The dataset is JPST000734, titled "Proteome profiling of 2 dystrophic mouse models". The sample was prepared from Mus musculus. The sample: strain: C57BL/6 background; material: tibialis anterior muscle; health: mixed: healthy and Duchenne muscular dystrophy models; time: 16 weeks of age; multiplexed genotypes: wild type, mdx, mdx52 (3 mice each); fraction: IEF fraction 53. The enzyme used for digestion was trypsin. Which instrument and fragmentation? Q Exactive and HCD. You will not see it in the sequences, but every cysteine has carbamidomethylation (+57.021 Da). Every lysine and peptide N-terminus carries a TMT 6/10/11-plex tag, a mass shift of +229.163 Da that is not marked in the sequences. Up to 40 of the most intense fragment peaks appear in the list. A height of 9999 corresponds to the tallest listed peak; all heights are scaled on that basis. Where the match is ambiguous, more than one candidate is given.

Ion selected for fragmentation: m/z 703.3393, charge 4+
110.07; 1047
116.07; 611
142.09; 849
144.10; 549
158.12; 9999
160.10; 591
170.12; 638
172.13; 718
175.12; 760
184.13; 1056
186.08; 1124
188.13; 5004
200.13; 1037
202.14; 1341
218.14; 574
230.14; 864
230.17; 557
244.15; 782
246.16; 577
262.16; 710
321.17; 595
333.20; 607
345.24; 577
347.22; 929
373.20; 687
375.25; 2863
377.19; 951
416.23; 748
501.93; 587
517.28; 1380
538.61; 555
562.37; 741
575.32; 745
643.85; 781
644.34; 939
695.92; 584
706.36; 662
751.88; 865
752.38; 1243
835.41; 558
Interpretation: GETPQPRPGHTDQESEEQQQFR - 0.90
Modified residues: only the fixed ones
Monoisotopic mass: 2809.3219 Da
Error: +2.2 ppm
Intensity explained: 22%
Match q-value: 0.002
Protein match: Calpain-3 (Capn3, Q64691)
Species: Mus musculus
Precursor neutral mass: 2809.328 Da
Order taken from the database: G1-E2, P4-G9, T11-D12, Q13-E16, Q18-F21
Fragment annotation:
m/z 175.12: y(1)
m/z 706.36: y(5)
m/z 835.41: y(6)
m/z 416.23: b(2)
m/z 517.28: b(3)
m/z 575.32: b(9)²⁺
m/z 643.85: b(10)²⁺
m/z 751.88: b(12)²⁺
m/z 110.07: Imm-H
m/z 230.17: intact tag
m/z 644.34: b(10)²⁺ iso1
m/z 752.38: b(12)²⁺ iso1